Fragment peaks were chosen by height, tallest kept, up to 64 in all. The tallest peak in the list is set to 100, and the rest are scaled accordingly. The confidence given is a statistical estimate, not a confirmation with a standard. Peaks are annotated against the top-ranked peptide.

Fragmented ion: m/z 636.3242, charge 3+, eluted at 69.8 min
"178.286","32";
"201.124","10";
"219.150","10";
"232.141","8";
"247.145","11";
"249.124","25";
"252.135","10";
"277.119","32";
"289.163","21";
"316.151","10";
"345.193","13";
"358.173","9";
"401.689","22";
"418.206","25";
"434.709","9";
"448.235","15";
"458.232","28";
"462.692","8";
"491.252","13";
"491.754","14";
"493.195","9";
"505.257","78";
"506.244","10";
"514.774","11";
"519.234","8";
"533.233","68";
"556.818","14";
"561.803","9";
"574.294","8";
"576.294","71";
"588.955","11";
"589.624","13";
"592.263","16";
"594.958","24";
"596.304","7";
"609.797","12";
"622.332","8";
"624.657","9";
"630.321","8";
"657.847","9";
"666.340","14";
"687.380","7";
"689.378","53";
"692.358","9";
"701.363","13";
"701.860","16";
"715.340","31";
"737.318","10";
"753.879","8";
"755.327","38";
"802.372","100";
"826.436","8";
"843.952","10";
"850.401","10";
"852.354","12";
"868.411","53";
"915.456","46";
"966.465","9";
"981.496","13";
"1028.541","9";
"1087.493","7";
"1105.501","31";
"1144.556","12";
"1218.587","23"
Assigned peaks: 219.150 a2, 247.145 b2, 345.193 y7 2+, 448.235 y4, 505.257 y5, 506.244 b4, 576.294 y6, 630.321 precursor-H2O 3+, 689.378 y7, 692.358 y15-H2O 2+, 701.363 y15 2+, 701.860 y15 2+ M+1, 1087.493 b11-H2O, 1105.501 b11, 1218.587 b12
Suggested sequence: VFMQPASEGTGIIAGGAMR(me), 0.35 / something unlisted, 0.65

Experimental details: The material is from Escherichia coli. Sample conditions: fraction: peptide SEC fraction 9. The peptides come from proteins digested with trypsin. MS2 spectra: HCD, acquired on Orbitrap Fusion Lumos.